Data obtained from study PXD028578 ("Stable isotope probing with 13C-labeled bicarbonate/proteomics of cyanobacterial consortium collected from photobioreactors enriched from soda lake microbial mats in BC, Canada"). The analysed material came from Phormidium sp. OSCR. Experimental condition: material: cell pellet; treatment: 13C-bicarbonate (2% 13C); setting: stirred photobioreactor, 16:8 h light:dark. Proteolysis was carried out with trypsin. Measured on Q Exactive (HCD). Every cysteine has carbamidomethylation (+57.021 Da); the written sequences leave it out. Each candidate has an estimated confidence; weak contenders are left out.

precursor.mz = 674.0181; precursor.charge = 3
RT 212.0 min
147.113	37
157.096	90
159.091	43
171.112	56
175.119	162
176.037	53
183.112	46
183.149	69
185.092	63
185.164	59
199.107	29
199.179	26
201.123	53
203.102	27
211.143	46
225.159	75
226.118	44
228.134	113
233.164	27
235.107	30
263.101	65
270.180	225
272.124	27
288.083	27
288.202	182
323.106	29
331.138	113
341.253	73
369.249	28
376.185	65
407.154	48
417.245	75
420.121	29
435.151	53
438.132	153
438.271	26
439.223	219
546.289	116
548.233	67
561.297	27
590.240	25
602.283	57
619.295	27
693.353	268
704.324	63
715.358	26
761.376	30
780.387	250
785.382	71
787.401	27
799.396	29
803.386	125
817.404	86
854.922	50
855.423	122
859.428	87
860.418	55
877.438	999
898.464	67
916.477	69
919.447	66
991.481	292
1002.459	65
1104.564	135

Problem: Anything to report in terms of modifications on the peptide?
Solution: No, none.

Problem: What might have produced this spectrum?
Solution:
- VGLVGDDFILNPSFEEIR 99%

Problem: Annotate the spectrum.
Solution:
y1	175.12
y2	288.20
y3	417.25
y4	546.29
y5	693.35
y6	780.39
y7	877.44
y7^2	439.22
y8	991.48
y9	1104.56
b2	157.10
b3	270.18
b4	369.25
b8	803.39
b9	916.48
y7-18	859.43
y7-17	860.42
b8-18	785.38
b9-18	898.46
a4	341.25
int. GL	171.11
int. PS	185.09
int. LN	228.13
int. SF	235.11
int. DF	263.10
int. VGD	272.12
int. GDD	288.08
int. DFI	376.19
int. GDDF	435.15
int. ILNP	438.27
int. PSFEE	590.24